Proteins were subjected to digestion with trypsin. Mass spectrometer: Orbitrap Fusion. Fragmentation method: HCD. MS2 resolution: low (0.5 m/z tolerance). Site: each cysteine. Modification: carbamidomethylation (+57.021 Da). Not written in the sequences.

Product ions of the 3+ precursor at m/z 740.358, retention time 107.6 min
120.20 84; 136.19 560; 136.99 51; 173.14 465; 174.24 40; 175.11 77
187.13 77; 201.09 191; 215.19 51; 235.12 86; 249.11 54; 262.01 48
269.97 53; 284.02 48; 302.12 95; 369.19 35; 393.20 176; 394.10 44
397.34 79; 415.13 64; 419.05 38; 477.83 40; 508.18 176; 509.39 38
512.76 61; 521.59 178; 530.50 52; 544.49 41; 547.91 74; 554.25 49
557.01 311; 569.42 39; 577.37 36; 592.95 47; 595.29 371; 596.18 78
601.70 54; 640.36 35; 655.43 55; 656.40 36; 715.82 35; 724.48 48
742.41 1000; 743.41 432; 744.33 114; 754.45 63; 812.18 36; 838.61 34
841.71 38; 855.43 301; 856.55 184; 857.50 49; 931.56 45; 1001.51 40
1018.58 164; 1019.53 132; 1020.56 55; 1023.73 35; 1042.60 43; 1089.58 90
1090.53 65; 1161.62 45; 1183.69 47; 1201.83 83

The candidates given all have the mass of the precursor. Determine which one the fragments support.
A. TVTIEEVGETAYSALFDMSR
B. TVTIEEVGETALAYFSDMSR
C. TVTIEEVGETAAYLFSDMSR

C = TVTIEEVGETAAYLFSDMSR. Matched b and y ion counts: 12 for A, 13 for B and 16 for C.

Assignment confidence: secure
Peaks accounted for: immonium F (120.20); immonium Y (136.19); a2 (173.14); y1 (175.11); b2 (201.09); b3 (302.12); y3 (393.20); y3 iso1 (394.10); b4-H2O (397.34); b4 (415.13); y4 (508.18); b10-H2O²⁺ (521.59); b10²⁺ (530.50); b5 (544.49); b11-H2O²⁺ (557.01); y5 (595.29); y5 iso1 (596.18); b6-H2O (655.43); y6 (742.41); y6 iso1 (743.41); b7-H2O (754.45); y7 (855.43); y8 (1018.58); y8 iso1 (1019.53); y9 (1089.58); y9 iso1 (1090.53); b12-H2O (1183.69); b12 (1201.83)